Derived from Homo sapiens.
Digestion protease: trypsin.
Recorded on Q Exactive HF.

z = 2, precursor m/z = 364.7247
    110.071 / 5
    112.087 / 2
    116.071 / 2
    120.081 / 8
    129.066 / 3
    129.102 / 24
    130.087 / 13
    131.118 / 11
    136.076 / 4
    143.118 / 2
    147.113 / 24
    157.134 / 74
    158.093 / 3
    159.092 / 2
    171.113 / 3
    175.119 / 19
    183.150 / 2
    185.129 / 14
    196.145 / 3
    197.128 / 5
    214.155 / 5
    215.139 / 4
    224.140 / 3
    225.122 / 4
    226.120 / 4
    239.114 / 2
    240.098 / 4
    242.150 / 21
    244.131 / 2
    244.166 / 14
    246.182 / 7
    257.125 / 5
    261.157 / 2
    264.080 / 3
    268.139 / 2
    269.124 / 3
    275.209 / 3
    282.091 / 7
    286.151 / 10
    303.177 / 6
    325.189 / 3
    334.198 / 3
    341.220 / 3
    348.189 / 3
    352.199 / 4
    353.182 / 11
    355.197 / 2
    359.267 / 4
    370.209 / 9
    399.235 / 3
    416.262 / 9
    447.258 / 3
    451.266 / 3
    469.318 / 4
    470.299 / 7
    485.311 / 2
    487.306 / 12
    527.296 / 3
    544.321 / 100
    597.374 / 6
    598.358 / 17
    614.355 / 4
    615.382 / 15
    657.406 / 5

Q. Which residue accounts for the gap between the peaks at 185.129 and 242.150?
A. Observed 57.021, residue mass 57.021, matched to glycine (G).

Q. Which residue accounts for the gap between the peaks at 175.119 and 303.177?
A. Delta = 128.058; match: glutamine (Q) (residue mass 128.059).

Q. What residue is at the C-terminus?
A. Arginine, i.e. R.

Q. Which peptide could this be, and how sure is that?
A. ALGAIQR
Certainty: near certain, 99%

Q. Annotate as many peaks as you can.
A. 112.087 immonium R-17, 129.066 int. GA, 143.118 int. LG-28, 157.134 a2, 158.093 y1-17, 171.113 int. LG, 175.119 y1, 185.129 b2, 214.155 a3, 224.140 b3-18, 242.150 b3, 286.151 y2-17, 303.177 y2, 370.209 int. GAIQ, 399.235 y3-17, 416.262 y3, 527.296 y5-17, 544.321 y5, 657.406 y6

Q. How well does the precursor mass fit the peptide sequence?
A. The m/z should be 364.7243 in theory, so the error is +1.1 ppm.

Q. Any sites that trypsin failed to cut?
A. Zero.

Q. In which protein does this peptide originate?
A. Laminin subunit alpha-3 (LAMA3, Q16787), residues 2062 to 2068.